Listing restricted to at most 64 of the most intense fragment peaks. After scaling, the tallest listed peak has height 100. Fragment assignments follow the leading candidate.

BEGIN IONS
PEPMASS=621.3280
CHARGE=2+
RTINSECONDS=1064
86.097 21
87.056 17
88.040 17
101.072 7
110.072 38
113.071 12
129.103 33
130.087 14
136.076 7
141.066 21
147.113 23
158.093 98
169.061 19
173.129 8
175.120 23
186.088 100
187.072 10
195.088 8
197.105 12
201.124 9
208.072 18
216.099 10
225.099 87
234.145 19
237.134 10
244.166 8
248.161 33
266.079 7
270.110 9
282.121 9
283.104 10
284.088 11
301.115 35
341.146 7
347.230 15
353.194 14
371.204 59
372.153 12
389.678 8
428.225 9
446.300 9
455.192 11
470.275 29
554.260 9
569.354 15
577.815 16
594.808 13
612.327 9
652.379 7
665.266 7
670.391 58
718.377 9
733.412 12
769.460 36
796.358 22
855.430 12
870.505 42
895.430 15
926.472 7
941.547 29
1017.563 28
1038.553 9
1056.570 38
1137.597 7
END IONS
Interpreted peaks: 147.11 = y1 +K, 248.16 = y2 +T, 347.23 = y3 +V, 446.30 = y4 +V, 1017.56 = y10, 577.82 = y11²⁺ +H, 225.10 = b2 +SH, 282.12 = b3 +G, 796.36 = b8, 895.43 = b9 +V, 129.10 = y1-H2O, 130.09 = y1-NH3, 1137.60 = y11-NH3, 283.10 = b6-NH3²⁺, 665.27 = b7-H2O, 389.68 = b8-H2O²⁺, 197.11 = a2, 612.33 = precursor-H2O²⁺, 86.10 = immonium L/I, 87.06 = immonium N, 110.07 = immonium H
Assignment: SHGNEGTIVVTK - 98%
PTMs: none; Elemental formula: C52H88N16O19; Calculated monoisotopic mass: 1240.6412 Da; Precursor error: +0.2 ppm; Bonds covered: 7 of 11; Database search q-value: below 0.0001; Source protein: Mannose-1-phosphate guanyltransferase (MPG1, Q4I1Y5); Protein's organism: Gibberella zeae; Measured neutral mass: 1240.641 Da; Stretches of unproven order: N4-I8
Probably mixed in: NADATVTVVHSK/2 at m/z 621.33, with 186.09 = b2, 234.15 = y2, 301.12 = b3, 371.20 = y3, 372.15 = b4, 470.28 = y4, 670.39 = y6, 769.46 = y7, 870.51 = y8, 941.55 = y9, 1056.57 = y10

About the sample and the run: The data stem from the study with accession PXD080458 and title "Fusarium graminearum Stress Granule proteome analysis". The origin of the sample is Fusarium graminearum. The study characterises heat shock-induced stress granule-like structures in the wheat pathogen Fusarium graminearum, using purification followed by RNA-seq and proteomics. Proteins in the stress granule-enriched fraction were compared with whole-cell lysate under heat shock to find putative stress granule components, such as the mRNA export factor FgYra1. Conditions of this sample: extract: stress granule-enriched fraction. Cleaved with trypsin. Measurements were performed with Q Exactive as the instrument.